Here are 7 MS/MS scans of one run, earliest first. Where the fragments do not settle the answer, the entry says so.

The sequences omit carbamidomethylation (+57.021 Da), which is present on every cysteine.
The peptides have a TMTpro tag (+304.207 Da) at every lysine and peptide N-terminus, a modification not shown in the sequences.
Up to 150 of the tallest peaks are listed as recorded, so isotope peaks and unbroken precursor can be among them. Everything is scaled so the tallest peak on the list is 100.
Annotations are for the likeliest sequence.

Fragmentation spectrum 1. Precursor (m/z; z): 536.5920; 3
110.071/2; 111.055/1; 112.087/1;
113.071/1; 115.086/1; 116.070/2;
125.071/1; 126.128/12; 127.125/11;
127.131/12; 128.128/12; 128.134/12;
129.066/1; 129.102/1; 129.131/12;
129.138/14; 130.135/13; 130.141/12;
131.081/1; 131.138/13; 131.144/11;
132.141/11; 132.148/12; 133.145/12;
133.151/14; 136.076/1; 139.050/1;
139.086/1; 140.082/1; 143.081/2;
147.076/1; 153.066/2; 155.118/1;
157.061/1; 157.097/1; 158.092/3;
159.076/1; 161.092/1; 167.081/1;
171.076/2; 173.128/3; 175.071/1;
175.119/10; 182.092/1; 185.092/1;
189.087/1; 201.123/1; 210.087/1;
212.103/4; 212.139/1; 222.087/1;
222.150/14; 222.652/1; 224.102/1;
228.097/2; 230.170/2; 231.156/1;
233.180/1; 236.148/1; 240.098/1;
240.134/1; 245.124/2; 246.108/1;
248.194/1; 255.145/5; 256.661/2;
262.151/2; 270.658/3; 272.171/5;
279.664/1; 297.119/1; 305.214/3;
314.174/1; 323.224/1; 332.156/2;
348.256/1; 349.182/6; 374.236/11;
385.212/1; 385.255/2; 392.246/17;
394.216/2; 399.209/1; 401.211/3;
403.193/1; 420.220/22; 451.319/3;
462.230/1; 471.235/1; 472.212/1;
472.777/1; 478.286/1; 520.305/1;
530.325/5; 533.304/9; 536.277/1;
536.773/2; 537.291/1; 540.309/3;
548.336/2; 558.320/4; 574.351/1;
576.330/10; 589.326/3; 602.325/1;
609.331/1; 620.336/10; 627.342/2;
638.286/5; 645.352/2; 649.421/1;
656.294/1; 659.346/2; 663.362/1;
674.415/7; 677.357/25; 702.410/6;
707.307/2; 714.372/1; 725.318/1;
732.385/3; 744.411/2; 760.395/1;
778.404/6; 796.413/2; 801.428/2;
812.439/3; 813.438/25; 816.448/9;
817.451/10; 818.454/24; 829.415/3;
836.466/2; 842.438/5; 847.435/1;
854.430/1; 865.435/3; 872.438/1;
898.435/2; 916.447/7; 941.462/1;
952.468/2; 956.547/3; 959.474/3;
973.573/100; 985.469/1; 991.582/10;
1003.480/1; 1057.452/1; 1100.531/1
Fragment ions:
175.119: y1 +R
262.151: y2 +S
349.182: y3 +S
420.220: y4 +A
533.304: y5 +I
620.336: y6 +S
677.357: y7 +G
778.404: y8 +T
865.435: y9 +S
952.468: y10 +S
392.246: b1 +S
656.294: b3 +PS(ph)
158.092: y1-NH3
245.124: y2-NH3
332.156: y3-NH3
403.193: y4-NH3
602.325: y6-H2O
659.346: y7-H2O
760.395: y8-H2O
558.320: b3-H3PO4
638.286: b3-H2O
645.352: b4-H3PO4
725.318: b4-H2O
732.385: b5-H3PO4
1057.452: b8-H2O
228.097: STG-H2O internal
246.108: STG internal
112.087: Imm-R-NH3
305.214: cleaved tag
126.128: tag reporter
127.125: tag reporter
127.131: tag reporter
128.128: tag reporter
128.134: tag reporter
129.131: tag reporter
129.138: tag reporter
130.135: tag reporter
130.141: tag reporter
131.138: tag reporter
131.144: tag reporter
132.141: tag reporter
132.148: tag reporter
133.145: tag reporter
133.151: tag reporter
Peptide candidates:
#1 SPS(ph)SSTGSIASSR - 0.45
#2 S(ph)PSSSTGSIASSR - 0.25
#3 SPSS(ph)STGSIASSR - 0.15
#4 SPSSS(ph)TGSIASSR - 0.10
Protein: ADAM metallopeptidase domain 22 (Adam22, A0A8I5Y6E8)
Position in protein: 927-939

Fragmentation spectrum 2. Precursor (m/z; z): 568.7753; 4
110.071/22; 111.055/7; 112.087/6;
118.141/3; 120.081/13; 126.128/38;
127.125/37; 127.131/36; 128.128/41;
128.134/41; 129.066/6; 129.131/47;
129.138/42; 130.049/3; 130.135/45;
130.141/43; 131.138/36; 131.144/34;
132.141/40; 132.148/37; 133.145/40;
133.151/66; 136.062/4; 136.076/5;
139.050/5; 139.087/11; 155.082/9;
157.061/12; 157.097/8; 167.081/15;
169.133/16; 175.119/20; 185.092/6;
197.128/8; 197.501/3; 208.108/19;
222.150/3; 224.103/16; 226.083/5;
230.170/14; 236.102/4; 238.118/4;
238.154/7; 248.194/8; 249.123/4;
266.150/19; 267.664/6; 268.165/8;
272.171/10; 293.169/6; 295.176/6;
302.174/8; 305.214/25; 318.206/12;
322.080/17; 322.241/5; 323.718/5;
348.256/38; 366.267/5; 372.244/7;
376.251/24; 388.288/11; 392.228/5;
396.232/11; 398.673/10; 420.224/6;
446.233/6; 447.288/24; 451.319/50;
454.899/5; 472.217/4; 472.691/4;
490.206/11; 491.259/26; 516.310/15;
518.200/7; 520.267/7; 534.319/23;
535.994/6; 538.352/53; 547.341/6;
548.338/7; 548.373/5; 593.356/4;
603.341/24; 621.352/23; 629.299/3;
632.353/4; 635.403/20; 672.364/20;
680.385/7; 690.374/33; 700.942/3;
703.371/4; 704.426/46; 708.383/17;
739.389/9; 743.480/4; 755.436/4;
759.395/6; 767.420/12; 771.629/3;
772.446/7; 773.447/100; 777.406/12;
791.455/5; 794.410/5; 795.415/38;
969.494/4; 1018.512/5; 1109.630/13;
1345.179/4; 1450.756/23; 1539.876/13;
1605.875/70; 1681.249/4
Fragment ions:
451.319: y1 +K
538.352: y2 +S
635.403: y3 +P
318.206: y3^2
376.251: b1 +A
447.288: b2 +A
534.319: b3 +S
621.352: b4 +S
708.383: b5 +S
795.415: b6 +S
704.426: y4-H3PO4
791.455: y5-H3PO4
396.232: y5-H3PO4^2
516.310: b3-H2O
603.341: b4-H2O
690.374: b5-H2O
777.406: b6-H2O
1018.512: b9-H3PO4
348.256: a1
593.356: a4
680.385: a5
767.420: a6
268.165: PVA internal
322.080: PGS(ph) internal
518.200: PGS(ph)PV internal
305.214: cleaved tag
126.128: tag reporter
127.125: tag reporter
127.131: tag reporter
128.128: tag reporter
128.134: tag reporter
129.131: tag reporter
129.138: tag reporter
130.135: tag reporter
130.141: tag reporter
131.138: tag reporter
131.144: tag reporter
132.141: tag reporter
132.148: tag reporter
133.145: tag reporter
133.151: tag reporter
Peptide candidates:
#1 AASSSSPGS(ph)PVASS(ph)PSK - 0.95
Theoretical neutral mass: 2271.0682 Da
Precursor error: +1.7 ppm
Protein: Golgi brefeldin A resistant guanine nucleotide exchange factor 1 (Gbf1, F1M8X9)
Position in protein: 1779-1795
Stretches of unproven order: P7-S14

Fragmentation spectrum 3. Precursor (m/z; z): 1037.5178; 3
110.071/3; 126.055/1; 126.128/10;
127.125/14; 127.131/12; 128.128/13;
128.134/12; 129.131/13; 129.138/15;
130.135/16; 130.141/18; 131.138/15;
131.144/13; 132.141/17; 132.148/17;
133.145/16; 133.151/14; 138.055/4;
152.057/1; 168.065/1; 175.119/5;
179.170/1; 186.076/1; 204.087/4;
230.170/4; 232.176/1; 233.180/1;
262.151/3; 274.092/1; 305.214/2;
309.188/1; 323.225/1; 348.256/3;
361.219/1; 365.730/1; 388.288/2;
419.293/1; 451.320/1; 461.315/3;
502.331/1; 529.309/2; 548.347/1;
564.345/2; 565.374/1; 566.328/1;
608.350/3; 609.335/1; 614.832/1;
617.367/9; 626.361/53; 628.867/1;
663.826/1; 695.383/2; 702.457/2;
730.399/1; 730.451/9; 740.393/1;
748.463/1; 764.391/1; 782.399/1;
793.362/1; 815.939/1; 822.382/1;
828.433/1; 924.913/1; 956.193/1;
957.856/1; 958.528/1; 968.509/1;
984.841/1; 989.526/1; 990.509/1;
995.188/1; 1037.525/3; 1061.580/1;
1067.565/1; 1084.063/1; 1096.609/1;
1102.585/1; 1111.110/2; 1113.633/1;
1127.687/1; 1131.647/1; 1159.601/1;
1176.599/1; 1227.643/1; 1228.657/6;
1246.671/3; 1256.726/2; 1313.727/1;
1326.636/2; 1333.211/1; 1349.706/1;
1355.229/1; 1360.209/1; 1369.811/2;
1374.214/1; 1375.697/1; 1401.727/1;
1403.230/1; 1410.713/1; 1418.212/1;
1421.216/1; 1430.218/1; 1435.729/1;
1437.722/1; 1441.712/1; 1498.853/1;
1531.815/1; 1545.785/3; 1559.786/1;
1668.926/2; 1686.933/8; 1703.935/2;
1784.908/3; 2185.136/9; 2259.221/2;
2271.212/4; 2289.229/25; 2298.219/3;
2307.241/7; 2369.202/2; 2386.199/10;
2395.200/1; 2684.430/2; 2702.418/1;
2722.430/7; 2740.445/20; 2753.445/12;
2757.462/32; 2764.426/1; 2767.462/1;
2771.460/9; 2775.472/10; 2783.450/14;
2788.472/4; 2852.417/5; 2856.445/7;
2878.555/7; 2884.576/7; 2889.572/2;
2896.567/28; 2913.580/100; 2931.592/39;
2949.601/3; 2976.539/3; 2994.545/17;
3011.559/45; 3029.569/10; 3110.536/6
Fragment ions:
175.119: y1 +R
262.151: y2 +S
361.219: y3 +V
529.309: y5 +PA
626.361: y6 +P
793.362: y7 +S(ph)
1784.908: y13
461.315: b1 +R
548.347: b2 +S
828.433: b4 +S(ph)L
1326.636: b9
663.826: b9^2
822.382: b12^2 +STE
1159.601: b15^2 +IEK
608.350: y6-H2O
609.335: y6-NH3
695.383: y7-H3PO4
1127.687: y8-H3PO4
564.345: y8-H3PO4^2
1256.726: y9-H3PO4
628.867: y9-H3PO4^2
1369.811: y10-H3PO4
1498.853: y11-H3PO4
1686.933: y13-H3PO4
2185.136: y18-H3PO4
2298.219: y19-H3PO4
617.367: b3-H3PO4
309.188: b3-H3PO4^2
730.451: b4-H3PO4
365.730: b4-H3PO4^2
1113.633: b8-H3PO4
1228.657: b9-H3PO4
614.832: b9-H3PO4^2
1545.785: b12-H3PO4
3110.536: precursor
305.214: cleaved tag
126.128: tag reporter
127.125: tag reporter
127.131: tag reporter
128.128: tag reporter
128.134: tag reporter
129.131: tag reporter
129.138: tag reporter
130.135: tag reporter
130.141: tag reporter
131.138: tag reporter
131.144: tag reporter
132.141: tag reporter
132.148: tag reporter
133.145: tag reporter
133.151: tag reporter
Peptide candidates:
#1 RSS(ph)LPSAQDSTEIEKS(ph)PPAVSR - 0.95
Theoretical neutral mass: 3109.5343 Da
Precursor error: -0.9 ppm
Stretches of unproven order: S3-L4, P5-D9, S10-E12, I13-K15, P18-A19

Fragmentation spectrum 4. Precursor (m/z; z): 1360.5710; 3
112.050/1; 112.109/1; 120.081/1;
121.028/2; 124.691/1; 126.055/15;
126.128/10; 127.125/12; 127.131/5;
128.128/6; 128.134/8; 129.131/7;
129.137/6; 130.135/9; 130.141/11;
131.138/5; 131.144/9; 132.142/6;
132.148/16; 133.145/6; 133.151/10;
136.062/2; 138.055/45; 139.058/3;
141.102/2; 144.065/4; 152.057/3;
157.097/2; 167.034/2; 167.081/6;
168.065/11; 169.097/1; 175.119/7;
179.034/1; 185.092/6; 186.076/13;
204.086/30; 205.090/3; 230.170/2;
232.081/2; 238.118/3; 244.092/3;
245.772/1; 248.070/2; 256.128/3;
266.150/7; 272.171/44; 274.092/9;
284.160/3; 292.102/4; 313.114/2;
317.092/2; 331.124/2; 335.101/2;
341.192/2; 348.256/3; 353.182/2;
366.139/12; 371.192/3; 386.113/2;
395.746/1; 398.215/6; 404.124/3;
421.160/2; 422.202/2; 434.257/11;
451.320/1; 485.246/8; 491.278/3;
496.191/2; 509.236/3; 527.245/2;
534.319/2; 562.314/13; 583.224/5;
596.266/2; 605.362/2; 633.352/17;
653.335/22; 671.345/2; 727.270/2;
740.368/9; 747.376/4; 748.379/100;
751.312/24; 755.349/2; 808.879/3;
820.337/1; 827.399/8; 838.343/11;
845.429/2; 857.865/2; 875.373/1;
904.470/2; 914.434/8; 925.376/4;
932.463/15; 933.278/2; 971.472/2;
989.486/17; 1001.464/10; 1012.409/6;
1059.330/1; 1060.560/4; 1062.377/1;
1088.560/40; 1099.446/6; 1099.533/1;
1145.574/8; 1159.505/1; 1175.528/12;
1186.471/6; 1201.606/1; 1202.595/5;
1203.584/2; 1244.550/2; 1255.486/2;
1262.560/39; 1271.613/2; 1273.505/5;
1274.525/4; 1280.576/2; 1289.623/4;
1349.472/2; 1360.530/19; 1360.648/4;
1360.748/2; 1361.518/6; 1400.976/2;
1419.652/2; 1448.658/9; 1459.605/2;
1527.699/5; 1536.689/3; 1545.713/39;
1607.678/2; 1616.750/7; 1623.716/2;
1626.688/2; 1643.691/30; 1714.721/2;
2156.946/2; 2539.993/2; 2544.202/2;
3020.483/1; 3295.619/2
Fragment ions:
175.119: y1 +R
272.171: y2 +P
496.191: y4 +GS(ph)
583.224: y5 +S
751.312: y7 +PA
838.343: y8 +S
925.376: y9 +S
1012.409: y10 +S
1099.446: y11 +S
1186.471: y12 +S
1273.505: y13 +S
1459.605: y15 +VS
1643.691: y17 +PS
1714.721: y18 +A
857.865: y18^2
434.257: b1 +E
491.278: b2 +G
562.314: b3 +A
633.352: b4 +A
748.379: b5 +D
845.429: b6 +P
932.463: b7 +S
989.486: b8 +G
1088.560: b9 +V
1145.574: b10 +G
1202.595: b11 +G
1289.623: b12 +S
1536.689: b14 +CS
1623.716: b15 +S
341.192: y3-H3PO4
421.160: y3-H2O
398.215: y4-H3PO4
485.246: y5-H3PO4
653.335: y7-H3PO4
740.368: y8-H3PO4
820.337: y8-H2O
827.399: y9-H3PO4
914.434: y10-H3PO4
1001.464: y11-H3PO4
1175.528: y13-H3PO4
1255.486: y13-H2O
1262.560: y14-H3PO4
1448.658: y16-H3PO4
1545.713: y17-H3PO4
1616.750: y18-H3PO4
808.879: y18-H3PO4^2
971.472: b8-H2O
1271.613: b12-H2O
534.319: a3
904.470: a7
1060.560: a9
141.102: AP-CO internal
157.097: GV internal
167.081: PS-H2O internal
169.097: AP internal
185.092: PS internal
238.118: APS-H2O internal
248.070: SC internal
256.128: APS internal
266.150: PSV-H2O internal
284.160: PSV internal
317.092: SCS-H2O internal
335.101: SCS internal
371.192: PSVS internal
120.081: Imm-F
126.128: tag reporter
127.125: tag reporter
127.131: tag reporter
128.128: tag reporter
128.134: tag reporter
129.131: tag reporter
129.137: tag reporter
130.135: tag reporter
130.141: tag reporter
131.138: tag reporter
131.144: tag reporter
132.142: tag reporter
132.148: tag reporter
133.145: tag reporter
133.151: tag reporter
Peptide candidates:
#1 EGAADPSGVGGSCSSSSSCSSFAPSVSSSSSSSPASGS(ph)PR - 0.99
Theoretical neutral mass: 4078.6966 Da
Precursor error: -1.3 ppm
Protein: Leucine rich adaptor protein 1-like (Lurap1l, Q5BJW5)
Position in protein: 37-76
Stretches of unproven order: C13-S14, S16-F22, P24-S25, V26-S27, P34-A35, G37-S38

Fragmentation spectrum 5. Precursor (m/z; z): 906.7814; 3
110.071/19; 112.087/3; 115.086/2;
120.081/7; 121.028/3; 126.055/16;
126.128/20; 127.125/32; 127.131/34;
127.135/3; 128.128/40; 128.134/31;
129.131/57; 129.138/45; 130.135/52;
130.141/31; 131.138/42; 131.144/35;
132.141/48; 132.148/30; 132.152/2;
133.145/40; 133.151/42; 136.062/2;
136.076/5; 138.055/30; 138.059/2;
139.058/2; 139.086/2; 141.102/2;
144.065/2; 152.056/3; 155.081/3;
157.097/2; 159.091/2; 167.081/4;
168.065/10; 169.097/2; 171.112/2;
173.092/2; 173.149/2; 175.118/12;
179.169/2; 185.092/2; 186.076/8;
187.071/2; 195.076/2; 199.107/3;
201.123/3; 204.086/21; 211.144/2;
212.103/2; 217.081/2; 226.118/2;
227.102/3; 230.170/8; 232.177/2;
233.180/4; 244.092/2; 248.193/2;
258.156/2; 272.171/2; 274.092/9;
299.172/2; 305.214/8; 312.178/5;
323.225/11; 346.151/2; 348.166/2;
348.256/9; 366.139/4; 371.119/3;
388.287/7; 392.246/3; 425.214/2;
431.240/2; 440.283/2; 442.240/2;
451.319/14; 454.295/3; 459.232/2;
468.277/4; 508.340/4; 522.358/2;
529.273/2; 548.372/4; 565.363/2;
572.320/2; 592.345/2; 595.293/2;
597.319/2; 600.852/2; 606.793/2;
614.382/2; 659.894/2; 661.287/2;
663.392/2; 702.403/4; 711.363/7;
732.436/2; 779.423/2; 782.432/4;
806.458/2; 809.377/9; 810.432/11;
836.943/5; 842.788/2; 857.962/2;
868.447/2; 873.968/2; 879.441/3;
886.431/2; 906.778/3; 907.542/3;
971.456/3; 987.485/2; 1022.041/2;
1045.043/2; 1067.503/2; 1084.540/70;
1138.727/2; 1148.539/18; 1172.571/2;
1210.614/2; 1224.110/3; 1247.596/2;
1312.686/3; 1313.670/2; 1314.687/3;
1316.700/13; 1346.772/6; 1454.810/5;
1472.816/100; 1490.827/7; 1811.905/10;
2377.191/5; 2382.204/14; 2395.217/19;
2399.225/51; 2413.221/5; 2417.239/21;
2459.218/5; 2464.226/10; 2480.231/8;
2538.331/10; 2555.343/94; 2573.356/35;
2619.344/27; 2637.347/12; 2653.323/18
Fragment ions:
175.118: y1 +R
468.277: b1 +Y
597.319: b2 +E
711.363: b3 +N
810.432: b4 +V
1346.772: b9
702.403: b10^2 +G
1490.827: b11 +S
258.156: y2-CH4SO
442.240: y4-CH4SO
1472.816: b11-H2O
2480.231: b20-CH4SO
440.283: a1
782.432: a4
906.778: precursor^3
112.087: Imm-R-NH3
136.076: Imm-Y
305.214: cleaved tag
126.128: tag reporter
127.125: tag reporter
127.131: tag reporter
127.135: tag reporter
128.128: tag reporter
128.134: tag reporter
129.131: tag reporter
129.138: tag reporter
130.135: tag reporter
130.141: tag reporter
131.138: tag reporter
131.144: tag reporter
132.141: tag reporter
132.148: tag reporter
132.152: tag reporter
133.145: tag reporter
133.151: tag reporter
Peptide candidates:
#1 YENVPLIGRGSPPPTYS(ph)PSM(ox)R - 0.35
#2 YENVPLIGRGS(ph)PPPTYSPSM(ox)R - 0.30
#3 YENVPLIGRGSPPPTYSPS(ph)M(ox)R - 0.10

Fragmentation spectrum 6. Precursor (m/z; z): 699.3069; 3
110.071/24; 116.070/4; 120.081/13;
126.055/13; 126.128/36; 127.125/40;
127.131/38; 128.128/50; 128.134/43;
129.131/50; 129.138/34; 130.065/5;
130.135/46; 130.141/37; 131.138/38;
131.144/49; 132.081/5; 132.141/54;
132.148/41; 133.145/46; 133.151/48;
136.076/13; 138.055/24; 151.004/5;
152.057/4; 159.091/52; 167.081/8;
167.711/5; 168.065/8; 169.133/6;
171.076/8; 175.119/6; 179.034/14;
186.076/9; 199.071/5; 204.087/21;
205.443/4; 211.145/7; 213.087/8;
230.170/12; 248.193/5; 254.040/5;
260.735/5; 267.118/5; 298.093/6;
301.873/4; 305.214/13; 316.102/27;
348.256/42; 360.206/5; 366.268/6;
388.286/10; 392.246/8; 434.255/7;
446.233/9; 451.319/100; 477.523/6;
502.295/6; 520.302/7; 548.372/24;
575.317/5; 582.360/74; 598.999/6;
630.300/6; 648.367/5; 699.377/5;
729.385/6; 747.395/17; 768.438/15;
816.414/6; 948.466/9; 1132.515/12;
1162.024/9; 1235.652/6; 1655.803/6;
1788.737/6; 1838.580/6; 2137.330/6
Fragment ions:
451.319: y1 +K
582.360: y2 +M
768.438: y3 +W
392.246: b1 +S
520.302: b2 +Q
502.295: b2-H2O
747.395: b5-H3PO4
948.466: b7-H3PO4
159.091: Imm-W
305.214: cleaved tag
126.128: tag reporter
127.125: tag reporter
127.131: tag reporter
128.128: tag reporter
128.134: tag reporter
129.131: tag reporter
129.138: tag reporter
130.135: tag reporter
130.141: tag reporter
131.138: tag reporter
131.144: tag reporter
132.141: tag reporter
132.148: tag reporter
133.145: tag reporter
133.151: tag reporter
Peptide candidates:
#1 SQGS(ph)TSNS(ph)DWMK - 0.50
#2 SQGST(ph)SNS(ph)DWMK - 0.25
#3 SQGSTS(ph)NS(ph)DWMK - 0.15
#4 SQGS(ph)TS(ph)NSDWMK - 0.05
Protein: Microtubule-associated protein 1B (Map1b, P15205)
Position in protein: 336-347

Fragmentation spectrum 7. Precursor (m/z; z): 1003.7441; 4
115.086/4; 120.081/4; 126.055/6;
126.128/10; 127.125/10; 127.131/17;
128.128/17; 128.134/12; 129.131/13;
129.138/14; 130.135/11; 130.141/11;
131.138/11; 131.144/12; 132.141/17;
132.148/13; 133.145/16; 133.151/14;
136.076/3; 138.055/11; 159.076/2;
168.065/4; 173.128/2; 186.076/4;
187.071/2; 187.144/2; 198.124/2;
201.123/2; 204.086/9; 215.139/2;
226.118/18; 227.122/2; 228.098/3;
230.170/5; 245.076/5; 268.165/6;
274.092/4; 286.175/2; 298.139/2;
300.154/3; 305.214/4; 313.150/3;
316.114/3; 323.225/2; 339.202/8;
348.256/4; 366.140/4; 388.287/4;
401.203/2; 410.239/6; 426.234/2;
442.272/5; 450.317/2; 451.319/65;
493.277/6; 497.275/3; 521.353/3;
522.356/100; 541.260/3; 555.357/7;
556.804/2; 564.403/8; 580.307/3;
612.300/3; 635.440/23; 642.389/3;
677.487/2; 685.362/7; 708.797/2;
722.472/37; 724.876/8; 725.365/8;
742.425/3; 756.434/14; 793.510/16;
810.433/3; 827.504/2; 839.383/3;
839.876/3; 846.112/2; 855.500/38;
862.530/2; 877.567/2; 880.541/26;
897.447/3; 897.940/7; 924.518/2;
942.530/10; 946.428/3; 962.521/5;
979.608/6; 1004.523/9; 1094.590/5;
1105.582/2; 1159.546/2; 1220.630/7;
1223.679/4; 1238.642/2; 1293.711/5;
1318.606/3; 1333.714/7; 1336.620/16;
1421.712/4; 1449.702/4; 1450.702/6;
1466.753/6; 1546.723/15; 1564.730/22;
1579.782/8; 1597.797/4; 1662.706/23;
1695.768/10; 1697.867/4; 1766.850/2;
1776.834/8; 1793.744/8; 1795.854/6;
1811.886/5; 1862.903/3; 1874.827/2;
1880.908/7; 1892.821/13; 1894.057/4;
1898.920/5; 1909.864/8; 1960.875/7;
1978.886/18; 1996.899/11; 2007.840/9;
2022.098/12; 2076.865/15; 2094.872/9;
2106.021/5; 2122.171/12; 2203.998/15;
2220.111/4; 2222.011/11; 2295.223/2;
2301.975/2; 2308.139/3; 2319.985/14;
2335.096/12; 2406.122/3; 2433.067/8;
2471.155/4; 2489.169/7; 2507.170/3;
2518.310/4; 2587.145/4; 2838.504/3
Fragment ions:
451.319: y1 +K
522.356: y2 +A
635.440: y3 +L
722.472: y4 +S
793.510: y5 +A
880.541: y6 +S
979.608: y7 +V
1223.679: y9 +DE
442.272: b1 +H
555.357: b2 +L
642.389: b3 +S
756.434: b4 +N
855.500: b5 +V
942.530: b6 +S
1662.706: b12
1793.744: b13 +M
1892.821: b14 +V
2007.840: b15 +D
2094.872: b16 +S
2319.985: b18 +PQ
2433.067: b19 +L
862.530: y6-H2O
1579.782: y28-H3PO4^2
1776.834: y31-H2O^2
924.518: b6-H2O
556.804: b8-H3PO4^2
1336.620: b10-H3PO4
708.797: b10-H2O^2
1449.702: b11-H3PO4
1564.730: b12-H3PO4
1695.768: b13-H3PO4
1909.864: b15-H3PO4
1996.899: b16-H3PO4
2076.865: b16-H2O
2222.011: b18-H3PO4
2301.975: b18-H2O
2335.096: b19-H3PO4
2406.122: b20-H3PO4
2507.170: b21-H3PO4
2587.145: b21-H2O
827.504: a5
159.076: TG internal
173.128: LS-CO internal
187.071: AD internal
187.144: TL-CO internal
198.124: PQ-CO internal
201.123: LS internal
215.139: TL internal
226.118: PQ internal
245.076: DE internal
268.165: LAT-H2O internal
286.175: LAT internal
300.154: LAD internal
313.150: SPQ internal
316.114: ADE internal
339.202: PQL internal
401.203: TLAD internal
410.239: PQLA internal
426.234: SPQL internal
305.214: cleaved tag
126.128: tag reporter
127.125: tag reporter
127.131: tag reporter
128.128: tag reporter
128.134: tag reporter
129.131: tag reporter
129.138: tag reporter
130.135: tag reporter
130.141: tag reporter
131.138: tag reporter
131.144: tag reporter
132.141: tag reporter
132.148: tag reporter
133.145: tag reporter
133.151: tag reporter
227.122: PQ internal 13C
1450.702: b11-H3PO4 13C
Peptide candidates:
#1 HLSNVSS(ph)TGS(ph)IDMVDSPQLATLADEVSASLAK - 0.45
#2 HLSNVSST(ph)GS(ph)IDMVDSPQLATLADEVSASLAK - 0.25
#3 HLSNVSS(ph)T(ph)GSIDMVDSPQLATLADEVSASLAK - 0.25

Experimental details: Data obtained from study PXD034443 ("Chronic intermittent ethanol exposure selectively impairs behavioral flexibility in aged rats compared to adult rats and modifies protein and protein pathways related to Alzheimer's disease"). The sample was prepared from Rattus norvegicus. Protease: trypsin. Run on Q Exactive HF.